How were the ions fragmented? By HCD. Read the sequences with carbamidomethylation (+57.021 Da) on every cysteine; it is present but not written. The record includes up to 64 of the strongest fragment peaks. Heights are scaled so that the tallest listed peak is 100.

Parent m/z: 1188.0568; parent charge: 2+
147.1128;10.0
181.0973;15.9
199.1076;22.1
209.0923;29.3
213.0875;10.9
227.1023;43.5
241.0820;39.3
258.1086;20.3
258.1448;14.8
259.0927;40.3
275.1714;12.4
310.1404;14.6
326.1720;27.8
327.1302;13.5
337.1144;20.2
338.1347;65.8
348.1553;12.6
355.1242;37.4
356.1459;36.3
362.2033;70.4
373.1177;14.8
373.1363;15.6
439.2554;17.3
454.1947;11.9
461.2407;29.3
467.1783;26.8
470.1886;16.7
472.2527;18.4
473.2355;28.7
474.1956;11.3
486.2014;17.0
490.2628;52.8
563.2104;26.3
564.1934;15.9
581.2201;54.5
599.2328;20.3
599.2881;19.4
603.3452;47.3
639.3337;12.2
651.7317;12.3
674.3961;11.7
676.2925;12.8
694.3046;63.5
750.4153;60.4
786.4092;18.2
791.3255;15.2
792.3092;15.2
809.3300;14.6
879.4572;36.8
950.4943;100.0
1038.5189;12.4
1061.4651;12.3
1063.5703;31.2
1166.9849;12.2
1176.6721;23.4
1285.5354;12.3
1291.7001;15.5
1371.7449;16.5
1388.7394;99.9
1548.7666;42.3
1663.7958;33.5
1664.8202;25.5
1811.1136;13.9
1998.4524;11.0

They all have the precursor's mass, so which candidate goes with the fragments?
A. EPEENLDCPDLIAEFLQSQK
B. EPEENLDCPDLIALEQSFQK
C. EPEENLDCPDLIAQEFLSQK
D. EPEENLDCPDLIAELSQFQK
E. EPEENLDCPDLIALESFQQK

A fits best.

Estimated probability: 0.99
Peak annotations: {"y1+": 147.1128, "y2+": 275.1714, "y3+": 362.2033, "y4+": 490.2628, "y5+": 603.3452, "y6+": 750.4153, "y7+": 879.4572, "y8+": 950.4943, "y9+": 1063.5703, "y10+": 1176.6721, "y11+": 1291.7001, "y12+": 1388.7394, "y13+": 1548.7666, "y14+": 1663.7958, "b2+": 227.1023, "b3+": 356.1459, "b5+": 599.2328, "y2-NH3+": 258.1448, "y4-H2O+": 472.2527, "y4-NH3+": 473.2355, "b2-H2O+": 209.0923, "b3-H2O+": 338.1347, "b4-H2O+": 467.1783, "b5-H2O+": 581.2201, "b6-H2O+": 694.3046, "b7-H2O+": 809.3300, "a2+": 199.1076, "int PD": 213.0875, "int EE-H2O": 241.0820, "int EE": 259.0927, "int PDL": 326.1720, "int AEF": 348.1553, "int EEN-H2O": 355.1242, "int DCP": 373.1177, "int EEN": 373.1363, "int PDLI": 439.2554, "int IAEF": 461.2407, "int PEEN": 470.1886, "int LDCP": 486.2014, "int PDLIAE": 639.3337}